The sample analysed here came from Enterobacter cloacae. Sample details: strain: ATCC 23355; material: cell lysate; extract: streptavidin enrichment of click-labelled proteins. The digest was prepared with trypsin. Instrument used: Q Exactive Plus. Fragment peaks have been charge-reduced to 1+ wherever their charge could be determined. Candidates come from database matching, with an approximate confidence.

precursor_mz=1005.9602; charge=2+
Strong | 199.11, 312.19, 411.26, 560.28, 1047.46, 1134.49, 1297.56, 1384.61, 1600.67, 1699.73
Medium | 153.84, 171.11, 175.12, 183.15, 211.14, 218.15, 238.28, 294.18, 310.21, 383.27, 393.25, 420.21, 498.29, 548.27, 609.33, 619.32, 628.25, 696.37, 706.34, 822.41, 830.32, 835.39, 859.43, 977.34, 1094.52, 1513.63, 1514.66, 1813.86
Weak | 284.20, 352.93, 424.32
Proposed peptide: TPIVSESYSPDESAQSDAK (prob. 99%)
Elemental formula: C84H131N21O36 | Calculated mass: 2009.9066 Da | Intensity explained: 86% | Bond coverage: 13 of 18 | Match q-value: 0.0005 | Precursor neutral mass: 2009.906 Da
Labelled peaks: y2 218.15, y4 420.21, y5 548.27, y7 706.34, y8 835.39, y10 1047.46, y11 1134.49, y12 1297.56, y13 1384.61, y14 1513.63, y15 1600.67, y16 1699.73, b2 199.11, b3 312.19, b4 411.26, b5 498.29, b3-H2O 294.18, b4-H2O 393.25, b6-H2O 609.33, b7-H2O 696.37, b8-H2O 859.43, a2 171.11, a3 284.20, a4 383.27, int PI-CO 183.15, int PI 211.14, int PIV 310.21